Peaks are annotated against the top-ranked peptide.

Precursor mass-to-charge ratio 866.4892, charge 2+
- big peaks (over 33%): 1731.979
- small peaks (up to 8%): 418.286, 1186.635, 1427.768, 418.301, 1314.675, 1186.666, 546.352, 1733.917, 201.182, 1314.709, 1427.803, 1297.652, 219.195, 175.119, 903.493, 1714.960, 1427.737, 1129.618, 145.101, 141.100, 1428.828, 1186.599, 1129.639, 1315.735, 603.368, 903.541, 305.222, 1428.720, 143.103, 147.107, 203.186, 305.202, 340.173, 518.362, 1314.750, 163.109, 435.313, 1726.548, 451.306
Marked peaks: y1 175.12 | b1 418.30 | a2 518.36 | b2 546.35 | b3 603.37 | y9 903.54 | y11 1129.62 | y12 1186.64 | y13-17 1297.65 | y13 1314.71 | b12-17 1427.77 | p 1731.98
Shortlist:
  (+304.21)-LQGPEGSSVALTIR: fairly confident
Modifications: an iTRAQ 8-plex tag on the N-terminus
Molecular formula: C68[13C]7H130N21[15N]O24
Intensity explained: 67%
Bonds covered: 5 of 13
Precursor neutral mass: 1730.964 Da
Residues the ladder does not order: P4-E5, G6-I13

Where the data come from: The sample comes from Arachis hypogaea. Sample conditions: run type: fraction series; material: shell; extract: high-pH reversed-phase peptide fraction; itraq channels: mixed treatment conditions. Protease: trypsin. Mass spectrometer used: TripleTOF 5600.